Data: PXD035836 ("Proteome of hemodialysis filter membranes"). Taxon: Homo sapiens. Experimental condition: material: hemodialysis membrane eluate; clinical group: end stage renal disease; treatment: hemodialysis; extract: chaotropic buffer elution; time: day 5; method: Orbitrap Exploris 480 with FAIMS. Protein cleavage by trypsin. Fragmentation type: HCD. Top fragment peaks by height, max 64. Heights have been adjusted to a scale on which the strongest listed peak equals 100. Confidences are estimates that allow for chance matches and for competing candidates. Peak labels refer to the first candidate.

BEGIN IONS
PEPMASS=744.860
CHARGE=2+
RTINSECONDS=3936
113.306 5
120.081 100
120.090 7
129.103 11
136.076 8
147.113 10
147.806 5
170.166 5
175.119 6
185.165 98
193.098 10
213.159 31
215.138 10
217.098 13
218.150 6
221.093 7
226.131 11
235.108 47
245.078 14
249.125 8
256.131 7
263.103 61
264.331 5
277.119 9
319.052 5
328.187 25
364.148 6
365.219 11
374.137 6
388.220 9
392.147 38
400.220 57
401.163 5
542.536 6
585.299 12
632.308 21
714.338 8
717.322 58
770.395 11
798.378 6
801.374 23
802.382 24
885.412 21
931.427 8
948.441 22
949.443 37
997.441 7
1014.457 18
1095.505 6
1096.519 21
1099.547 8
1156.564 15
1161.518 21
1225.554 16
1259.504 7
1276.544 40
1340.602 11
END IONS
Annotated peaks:
120.081 imm F
129.103 y1-H2O
136.076 imm Y
147.113 y1
185.165 a2
213.159 b2
218.150 y2
328.187 b3
365.219 y3
374.137 int(DFE-H2O)
392.147 int(DFE)
770.395 y6
885.412 y7
997.441 y8-NH3
1014.457 y8
1161.518 y9
1259.504 y10-NH3
1276.544 y10
Sequence: LVDFEDNYQFAK (confidence 99%)
Mods: none; Elemental formula: C69H97N15O22; Intensity explained: 43%; Bonds covered: 8 of 11; Source protein: Ficolin-2 (FCN2, Q15485); Termini: one end was not made by the enzyme; Order not shown by the fragments: L1-V2, N7-Q9